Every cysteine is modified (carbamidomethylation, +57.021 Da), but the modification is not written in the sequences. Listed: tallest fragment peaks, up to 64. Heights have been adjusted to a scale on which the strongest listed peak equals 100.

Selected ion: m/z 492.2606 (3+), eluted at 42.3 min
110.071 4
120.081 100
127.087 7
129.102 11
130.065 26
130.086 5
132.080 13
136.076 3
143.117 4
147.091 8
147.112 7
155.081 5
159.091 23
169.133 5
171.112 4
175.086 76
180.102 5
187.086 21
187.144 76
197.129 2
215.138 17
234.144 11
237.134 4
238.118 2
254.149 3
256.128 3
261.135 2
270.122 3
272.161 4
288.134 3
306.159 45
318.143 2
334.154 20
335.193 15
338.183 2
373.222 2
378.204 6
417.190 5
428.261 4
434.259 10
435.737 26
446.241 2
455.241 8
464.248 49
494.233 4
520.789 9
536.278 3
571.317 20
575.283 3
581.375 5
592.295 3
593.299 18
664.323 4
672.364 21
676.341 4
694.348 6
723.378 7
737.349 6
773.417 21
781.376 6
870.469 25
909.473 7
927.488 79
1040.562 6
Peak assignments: y1 +K at 147.112, y2 +S at 234.144, y3 +T at 335.193, y4 +V at 434.259, y5 +H at 571.317, y6 +T at 672.364, y7 +T at 773.417, y8 +P at 870.469, y8^2 at 435.737, y9 +G at 927.488, y9^2 at 464.248, y10 +L at 1040.562, y10^2 at 520.789, b2 +FW at 334.154, y1-H2O at 129.102, y1-NH3 at 130.086, y7-H2O^2 at 378.204, y9-H2O at 909.473, y9-H2O^2 at 455.241, b3-H2O at 417.190, a2 at 306.159, int GP-CO at 127.087, int LG-CO at 143.117, int GP at 155.081, int LG at 171.112, int TL-CO at 187.144, int TL-H2O at 197.129, int TL at 215.138, int HV at 237.134, int GPT-H2O at 238.118, int TLG-H2O at 254.149, int GPT at 256.128, int WT-H2O at 270.122, int TLG at 272.161, int WT at 288.134, int THV at 338.183, int PTTHV at 536.278, Imm-H at 110.071, Imm-F at 120.081, Imm-W at 159.091
Possible identities:
- FWTLGPTTHVTSK [high]
Modified residues: none
Elemental formula: C69H103N17O19
Monoisotopic mass: 1473.7616 Da
Mass error: -1.1 ppm
Intensity explained: 74%
From protein: Nucleoporin NUP82 (SMACR_05282, A0A8S8ZLS3)
Location: 168-180
Taxon: Sordaria macrospora
Neutral mass: 1473.760 Da
Residues the ladder does not order: F1-W2

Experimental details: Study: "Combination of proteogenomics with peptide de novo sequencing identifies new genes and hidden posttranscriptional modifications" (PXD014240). The analysed material came from Sordaria macrospora. Proteins were digested with trypsin.